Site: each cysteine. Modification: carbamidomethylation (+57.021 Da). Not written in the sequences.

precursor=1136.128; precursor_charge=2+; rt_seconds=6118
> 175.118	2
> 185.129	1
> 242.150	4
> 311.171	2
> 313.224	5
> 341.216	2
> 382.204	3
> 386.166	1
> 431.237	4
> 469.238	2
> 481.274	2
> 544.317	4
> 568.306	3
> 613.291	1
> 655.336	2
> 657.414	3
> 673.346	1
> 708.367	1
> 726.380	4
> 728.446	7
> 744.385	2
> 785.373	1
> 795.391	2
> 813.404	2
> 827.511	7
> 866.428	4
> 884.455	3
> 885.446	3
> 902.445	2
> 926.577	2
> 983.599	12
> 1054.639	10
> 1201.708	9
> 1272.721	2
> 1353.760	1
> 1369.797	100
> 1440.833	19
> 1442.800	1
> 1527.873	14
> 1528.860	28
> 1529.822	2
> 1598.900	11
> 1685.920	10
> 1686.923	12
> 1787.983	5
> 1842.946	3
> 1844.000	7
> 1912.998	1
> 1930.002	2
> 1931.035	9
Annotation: y1 +R 175.118 | y4 +NAA 431.237 | y5 +L 544.317 | y6 +L 657.414 | y7 +A 728.446 | y8 +V 827.511 | y9 +V 926.577 | y10 +G 983.599 | y11 +A 1054.639 | y12 +F 1201.708 | y13 +A 1272.721 | y14 +P 1369.797 | y15 +A 1440.833 | y16 +S 1527.873 | y17 +A 1598.900 | y18 +S 1685.920 | y20 +GT 1844.000 | y21 +S 1931.035 | b2 +LA 185.129 | b3 +G 242.150 | b4 +V 341.216 | b8 673.346 | b9 +A 744.385 | b11 +SA 902.445 | y21-H2O 1912.998 | b7-H2O 568.306 | b8-H2O 655.336 | b9-H2O 726.380 | b10-H2O 813.404 | b11-H2O 884.455 | a4 313.224 | y18+i 1686.923
Rank 1: LAGVSGTSASAPAFAGVVALLNAAR
How sure: 0.99
Modifications: none
Elemental formula: C100H167N29O31
Monoisotopic mass: 2270.2383 Da
Intensity explained: 82%
Protein match: tripeptidyl-peptidase II (SMACR_08129, A0A8S8ZGP7)
Protein's organism: Sordaria macrospora
Order not fixed by the main ion series: L1-A2, G6-T7, N22-A24

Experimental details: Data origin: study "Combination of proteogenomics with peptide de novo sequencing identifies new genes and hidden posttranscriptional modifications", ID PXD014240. Organism of origin: Sordaria macrospora. Conditions of this sample: strain: R19027 (wild type); genotype: wild type; genome: PRJNA391581; material: mycelium; time: 7 days; medium: BMM liquid medium; method: trypsin digestion, pH 8. Digestion protease: trypsin.